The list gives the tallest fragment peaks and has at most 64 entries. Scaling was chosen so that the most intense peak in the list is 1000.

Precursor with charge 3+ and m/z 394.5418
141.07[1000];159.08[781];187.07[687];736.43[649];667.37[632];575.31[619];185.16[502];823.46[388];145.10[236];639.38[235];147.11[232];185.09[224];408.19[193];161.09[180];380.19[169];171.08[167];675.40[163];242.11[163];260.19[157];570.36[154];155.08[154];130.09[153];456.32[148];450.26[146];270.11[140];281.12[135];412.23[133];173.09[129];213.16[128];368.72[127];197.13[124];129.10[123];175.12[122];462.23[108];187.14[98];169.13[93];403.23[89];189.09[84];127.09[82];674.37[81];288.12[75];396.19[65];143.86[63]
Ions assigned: 147.11: y(1), 260.19: y(2), 456.32: y(4), 570.36: y(5), 639.38: y(6), 736.43: y(7), 368.72: y(7) 2+, 823.46: y(8), 412.23: y(8) 2+, 187.07: b(2), 129.10: y(1)-H2O, 130.09: y(1)-NH3, 403.23: y(8)-H2O 2+, 159.08: a(2), 270.11: internal-DAT-H2O, 281.12: internal-PS(-h2o)N, 288.12: internal-DAT, 380.19: internal-S(-h2o)NPV
Assignment: ADATSPS(-h2o)NPVLK
Estimated confidence: highly likely
Modifications: dehydration on S7
Molecular formula: C51H84N14O18
Calculated monoisotopic mass: 1180.6088 Da
Backbone bonds with an ion: 8 of 11
Protein's organism: Nitrososphaera viennensis
Observed mass: 1180.604 Da

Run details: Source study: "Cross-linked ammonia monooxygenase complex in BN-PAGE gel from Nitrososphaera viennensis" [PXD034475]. The sample was obtained from Nitrososphaera viennensis EN76. Experimental condition: strain: EN76; material: membrane protein complex (ammonia monooxygenase band); treatment: DSSO cross-linking; medium: freshwater medium with ammonium chloride and pyruvate, continuous culture; extract: DDM membrane extract, BN-PAGE band 7. enzyme=trypsin. How were the spectra acquired? On Q Exactive HF, using HCD.